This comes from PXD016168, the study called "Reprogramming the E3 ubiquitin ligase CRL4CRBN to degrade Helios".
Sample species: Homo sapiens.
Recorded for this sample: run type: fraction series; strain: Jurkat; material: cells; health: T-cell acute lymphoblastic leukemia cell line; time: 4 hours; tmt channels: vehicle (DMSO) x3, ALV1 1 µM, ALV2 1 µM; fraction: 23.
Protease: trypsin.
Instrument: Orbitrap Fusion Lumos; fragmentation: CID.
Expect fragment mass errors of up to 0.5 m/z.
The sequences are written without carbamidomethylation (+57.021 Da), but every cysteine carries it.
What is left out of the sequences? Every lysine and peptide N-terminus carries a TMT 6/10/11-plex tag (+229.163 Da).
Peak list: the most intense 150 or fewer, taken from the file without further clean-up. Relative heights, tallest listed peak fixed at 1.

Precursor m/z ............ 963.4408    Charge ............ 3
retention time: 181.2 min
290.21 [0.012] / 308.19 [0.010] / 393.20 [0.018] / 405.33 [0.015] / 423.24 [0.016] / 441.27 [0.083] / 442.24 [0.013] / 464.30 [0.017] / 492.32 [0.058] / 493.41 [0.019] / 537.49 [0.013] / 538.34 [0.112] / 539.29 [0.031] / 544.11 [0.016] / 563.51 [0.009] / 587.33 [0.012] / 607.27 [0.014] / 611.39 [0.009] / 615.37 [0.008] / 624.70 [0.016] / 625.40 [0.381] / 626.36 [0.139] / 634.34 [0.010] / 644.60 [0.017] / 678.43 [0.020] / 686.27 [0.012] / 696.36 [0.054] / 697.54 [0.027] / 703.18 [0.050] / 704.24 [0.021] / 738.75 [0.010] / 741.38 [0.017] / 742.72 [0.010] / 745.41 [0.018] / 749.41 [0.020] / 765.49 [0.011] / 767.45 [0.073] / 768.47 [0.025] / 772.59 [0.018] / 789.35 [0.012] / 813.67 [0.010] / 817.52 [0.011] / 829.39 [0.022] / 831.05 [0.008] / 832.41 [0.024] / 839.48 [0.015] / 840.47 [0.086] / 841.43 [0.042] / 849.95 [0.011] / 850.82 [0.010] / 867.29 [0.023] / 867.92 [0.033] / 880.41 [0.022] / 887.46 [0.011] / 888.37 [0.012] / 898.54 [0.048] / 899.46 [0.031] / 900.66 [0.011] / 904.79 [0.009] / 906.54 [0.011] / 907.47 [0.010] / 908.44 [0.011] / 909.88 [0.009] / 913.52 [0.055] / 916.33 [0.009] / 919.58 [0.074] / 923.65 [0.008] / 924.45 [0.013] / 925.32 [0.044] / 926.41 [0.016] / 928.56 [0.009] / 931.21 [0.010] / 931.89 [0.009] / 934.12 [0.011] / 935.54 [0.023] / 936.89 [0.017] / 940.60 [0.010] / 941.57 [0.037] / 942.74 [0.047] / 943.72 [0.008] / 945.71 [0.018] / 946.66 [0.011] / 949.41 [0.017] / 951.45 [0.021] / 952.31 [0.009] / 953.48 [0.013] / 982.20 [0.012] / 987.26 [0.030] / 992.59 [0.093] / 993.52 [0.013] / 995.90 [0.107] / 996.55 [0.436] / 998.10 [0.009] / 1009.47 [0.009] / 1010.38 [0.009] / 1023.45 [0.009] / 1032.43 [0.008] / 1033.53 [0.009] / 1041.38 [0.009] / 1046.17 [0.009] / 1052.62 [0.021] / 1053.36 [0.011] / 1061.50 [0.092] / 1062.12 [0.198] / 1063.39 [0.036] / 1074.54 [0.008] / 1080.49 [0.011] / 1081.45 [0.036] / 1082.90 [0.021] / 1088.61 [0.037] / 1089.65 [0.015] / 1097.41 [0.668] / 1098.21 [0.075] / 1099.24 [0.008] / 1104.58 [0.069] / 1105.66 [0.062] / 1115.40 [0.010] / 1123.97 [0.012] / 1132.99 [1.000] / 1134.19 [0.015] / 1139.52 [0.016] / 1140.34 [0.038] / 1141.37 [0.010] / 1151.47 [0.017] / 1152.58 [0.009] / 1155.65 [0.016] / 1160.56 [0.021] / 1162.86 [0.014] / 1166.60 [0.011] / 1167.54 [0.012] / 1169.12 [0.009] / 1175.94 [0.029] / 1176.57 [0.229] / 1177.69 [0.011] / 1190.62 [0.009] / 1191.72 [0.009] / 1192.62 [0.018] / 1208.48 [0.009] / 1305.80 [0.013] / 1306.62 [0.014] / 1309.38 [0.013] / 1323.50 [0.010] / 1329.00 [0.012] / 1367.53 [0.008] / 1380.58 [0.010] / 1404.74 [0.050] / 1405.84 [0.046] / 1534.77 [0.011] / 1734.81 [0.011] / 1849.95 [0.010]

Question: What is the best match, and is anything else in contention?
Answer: CFGFVTYSNVEEADAAMAASPHAVD - almost certain, 99%

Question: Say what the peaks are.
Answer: 441.27 = y4+ | 538.34 = y5+ +P | 625.40 = y6+ +S | 696.36 = y7+ +A | 767.45 = y8+ +A | 898.54 = y9+ +M | 840.47 = b5+ | 941.57 = b6+ +T | 1104.58 = b7+ +Y | 1404.74 = b10+ +SNV | 995.90 = b16++ | 1061.50 = b17++ +M | 1097.41 = b18++ +A | 1132.99 = b19++ +A | 749.41 = y8-H2O+ | 880.41 = y9-H2O+ | 1052.62 = b17-H2O++ | 913.52 = a6+ | 442.24 = y4+ isotope | 539.29 = y5+ isotope | 626.36 = y6+ isotope | 697.54 = y7+ isotope | 768.47 = y8+ isotope | 841.43 = b5+ isotope | 899.46 = y9+ isotope | 1105.66 = b7+ isotope | 1405.84 = b10+ isotope

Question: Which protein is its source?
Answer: Heterogeneous nuclear ribonucleoprotein A0 (HNRNPA0, Q13151), residues 49 to 73.

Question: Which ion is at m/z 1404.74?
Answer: m/z 1404.74 is due to b10+, that is, the first 10 residues (CFGFVTYSNV), charge 1+.

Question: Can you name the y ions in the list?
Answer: y4, y5, y6, y7, y8 and y9.

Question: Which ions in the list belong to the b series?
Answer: b5, b6, b7, b10, b16, b17, b18 and b19.